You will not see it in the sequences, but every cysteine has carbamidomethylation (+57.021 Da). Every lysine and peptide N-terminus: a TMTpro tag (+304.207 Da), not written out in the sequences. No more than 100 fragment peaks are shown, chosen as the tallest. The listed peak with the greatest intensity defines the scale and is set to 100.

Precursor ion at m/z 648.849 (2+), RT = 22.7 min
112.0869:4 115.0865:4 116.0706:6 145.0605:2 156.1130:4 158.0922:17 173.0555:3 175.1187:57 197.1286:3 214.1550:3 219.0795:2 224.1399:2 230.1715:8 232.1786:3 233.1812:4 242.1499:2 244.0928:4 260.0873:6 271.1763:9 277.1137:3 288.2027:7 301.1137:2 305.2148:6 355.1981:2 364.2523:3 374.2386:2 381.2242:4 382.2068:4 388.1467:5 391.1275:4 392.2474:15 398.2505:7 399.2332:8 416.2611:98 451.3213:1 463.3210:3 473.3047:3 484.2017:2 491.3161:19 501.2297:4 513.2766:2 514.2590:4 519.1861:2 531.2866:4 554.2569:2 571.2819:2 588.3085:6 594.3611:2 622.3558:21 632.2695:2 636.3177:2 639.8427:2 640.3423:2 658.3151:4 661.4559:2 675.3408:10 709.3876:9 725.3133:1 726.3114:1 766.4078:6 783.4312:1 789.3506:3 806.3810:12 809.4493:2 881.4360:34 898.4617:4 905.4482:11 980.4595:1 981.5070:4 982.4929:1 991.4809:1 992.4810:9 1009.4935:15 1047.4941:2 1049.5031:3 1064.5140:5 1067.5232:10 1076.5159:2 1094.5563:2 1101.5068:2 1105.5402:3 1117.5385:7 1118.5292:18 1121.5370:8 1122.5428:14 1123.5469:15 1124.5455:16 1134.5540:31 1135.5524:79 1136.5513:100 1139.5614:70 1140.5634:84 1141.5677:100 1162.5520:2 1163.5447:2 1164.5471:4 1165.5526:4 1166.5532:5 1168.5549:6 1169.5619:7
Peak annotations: 175.1187 -> y1 | 288.2027 -> y2 | 416.2611 -> y3 | 531.2866 -> y4 | 588.3085 -> y5 | 675.3408 -> y6 | 806.3810 -> y7 | 905.4482 -> y8 | 392.2474 -> b1 | 491.3161 -> b2 | 622.3558 -> b3 | 709.3876 -> b4 | 766.4078 -> b5 | 881.4360 -> b6 | 1009.4935 -> b7 | 158.0922 -> y1-NH3 | 271.1763 -> y2-NH3 | 398.2505 -> y3-H2O | 399.2332 -> y3-NH3 | 513.2766 -> y4-H2O | 514.2590 -> y4-NH3 | 571.2819 -> y5-NH3 | 658.3151 -> y6-NH3 | 789.3506 -> y7-NH3 | 473.3047 -> b2-H2O | 991.4809 -> b7-H2O | 364.2523 -> a1 | 463.3210 -> a2 | 594.3611 -> a3 | 639.8427 -> parent-H2O^2 | 260.0873 -> internal SGD | 301.1137 -> internal GDQ | 388.1467 -> internal SGDQ | 391.1275 -> internal MSGD | 112.0869 -> imm R-NH3 | 305.2148 -> whole tag | 640.3423 -> parent-H2O^2 M+1
Possible peptides:
  SVMSGDQLR [0.99]
Molecular formula: C47[13C]7H94N14[15N]2O18S
Calculated mass: 1295.6828 Da
Intensity explained: 38%
Backbone bonds with an ion: 8 of 8
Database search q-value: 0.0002
Taxon: Homo sapiens
Precursor neutral mass: 1295.683 Da
Order taken from the database: none

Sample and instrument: In terms of species, the sample is from Homo sapiens. Sample conditions: material: cells. Peptides were produced with trypsin as the protease. Fragmentation used: HCD.